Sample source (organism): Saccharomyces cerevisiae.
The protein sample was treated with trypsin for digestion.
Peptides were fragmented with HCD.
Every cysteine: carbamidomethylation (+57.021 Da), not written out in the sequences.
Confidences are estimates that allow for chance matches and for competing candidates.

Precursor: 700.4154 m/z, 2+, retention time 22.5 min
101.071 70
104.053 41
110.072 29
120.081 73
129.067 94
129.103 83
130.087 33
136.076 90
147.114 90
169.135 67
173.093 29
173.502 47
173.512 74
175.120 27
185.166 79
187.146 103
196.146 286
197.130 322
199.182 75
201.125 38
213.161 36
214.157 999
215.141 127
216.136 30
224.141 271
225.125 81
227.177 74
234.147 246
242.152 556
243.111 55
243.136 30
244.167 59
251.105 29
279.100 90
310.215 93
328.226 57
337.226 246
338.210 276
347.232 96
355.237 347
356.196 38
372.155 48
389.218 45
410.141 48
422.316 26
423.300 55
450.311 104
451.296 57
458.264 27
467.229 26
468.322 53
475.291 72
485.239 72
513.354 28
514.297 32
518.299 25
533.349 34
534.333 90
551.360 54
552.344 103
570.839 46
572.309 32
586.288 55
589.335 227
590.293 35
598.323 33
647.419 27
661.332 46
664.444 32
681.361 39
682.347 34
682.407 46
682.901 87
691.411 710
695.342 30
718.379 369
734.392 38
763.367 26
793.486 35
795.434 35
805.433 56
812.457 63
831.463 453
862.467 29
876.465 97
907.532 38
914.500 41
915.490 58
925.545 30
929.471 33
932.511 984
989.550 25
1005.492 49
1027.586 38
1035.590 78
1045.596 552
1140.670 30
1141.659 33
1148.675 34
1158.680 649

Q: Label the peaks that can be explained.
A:
101.071	a1
129.103	y1-H2O
130.087	y1-NH3
147.114	y1
187.146	internal LT-CO
197.130	internal LT-H2O
199.182	internal IL-CO
201.125	internal IS
214.157	a2
215.141	internal LT
216.136	y2-H2O
224.141	b2-H2O
225.125	b2-NH3
227.177	internal IL
234.147	y2
242.152	b2
243.111	internal NQ
243.136	internal LE
310.215	internal LLT-H2O
328.226	internal LLT
337.226	b3-H2O
338.210	b3-NH3
347.232	y3
355.237	b3
356.196	internal NQI
372.155	internal ENQ
450.311	b4-H2O
451.296	b4-NH3
458.264	y4-NH3
468.322	b4
475.291	y4
485.239	internal LENQ
514.297	y9-H2O^2
551.360	b5-H2O
552.344	b5-NH3
570.839	y10-H2O^2
572.309	y5-NH3
589.335	y5
664.444	b6-H2O
691.411	prec-H2O^2
718.379	y6
793.486	b7-H2O
831.463	y7
907.532	b8-H2O
914.500	y8-H2O
915.490	y8-NH3
925.545	b8
932.511	y8
1027.586	y9-H2O
1035.590	b9-H2O
1045.596	y9
1140.670	y10-H2O
1141.659	y10-NH3
1148.675	b10-H2O
1158.680	y10

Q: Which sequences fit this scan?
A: QILLTLENQISK (99%)

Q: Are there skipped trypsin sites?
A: Missed sites: 0.